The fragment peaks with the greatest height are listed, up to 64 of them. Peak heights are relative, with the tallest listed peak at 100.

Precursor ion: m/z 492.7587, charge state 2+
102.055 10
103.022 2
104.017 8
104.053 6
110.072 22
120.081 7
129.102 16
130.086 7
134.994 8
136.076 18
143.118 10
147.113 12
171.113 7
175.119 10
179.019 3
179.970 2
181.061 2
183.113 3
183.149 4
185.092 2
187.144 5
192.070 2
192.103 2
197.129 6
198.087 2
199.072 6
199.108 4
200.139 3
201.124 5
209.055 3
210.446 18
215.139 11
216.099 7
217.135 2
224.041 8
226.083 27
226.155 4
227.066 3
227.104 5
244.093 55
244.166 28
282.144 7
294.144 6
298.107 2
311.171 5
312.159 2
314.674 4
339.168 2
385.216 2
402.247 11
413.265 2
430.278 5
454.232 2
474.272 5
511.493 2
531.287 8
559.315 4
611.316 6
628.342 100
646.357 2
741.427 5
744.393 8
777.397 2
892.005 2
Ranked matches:
#1 ENIPELNR	0.99
Mods: none | Theoretical neutral mass: 983.5036 Da | Precursor error: -0.8 ppm | Share of listed intensity explained: 46% | Cleavages seen: 5 of 7 | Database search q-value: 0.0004 | Source protein: Uncharacterized ABC transporter ATP-binding protein YdbJ (ydbJ, P96605) | Measured neutral mass: 983.503 Da
Peak labels:
| m/z | ion |
|---|---|
| 175.119 | y1 +R |
| 402.247 | y3 +LN |
| 531.287 | y4 +E |
| 628.342 | y5 +P |
| 314.674 | y5^2 |
| 741.427 | y6 +I |
| 244.093 | b2 +EN |
| 454.232 | b4 +IP |
| 385.216 | y3-NH3 |
| 611.316 | y5-NH3 |
| 226.083 | b2-H2O |
| 227.066 | b2-NH3 |
| 339.168 | b3-H2O |
| 102.055 | a1 |
| 216.099 | a2 |
| 199.108 | int. PE-CO |
| 227.104 | int. PE |

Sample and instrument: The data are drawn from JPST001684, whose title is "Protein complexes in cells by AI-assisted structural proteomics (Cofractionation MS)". The sample was prepared from Bacillus subtilis subsp. subtilis str. 168. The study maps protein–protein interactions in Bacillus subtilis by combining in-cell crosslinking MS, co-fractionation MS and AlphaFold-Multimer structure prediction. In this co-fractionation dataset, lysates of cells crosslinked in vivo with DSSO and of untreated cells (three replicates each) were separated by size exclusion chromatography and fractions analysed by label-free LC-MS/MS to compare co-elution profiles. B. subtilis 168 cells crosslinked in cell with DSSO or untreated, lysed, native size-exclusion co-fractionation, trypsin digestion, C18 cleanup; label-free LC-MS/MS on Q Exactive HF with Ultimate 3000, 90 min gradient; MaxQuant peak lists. Recorded for this sample: strain: 168. The proteins underwent trypsin digestion.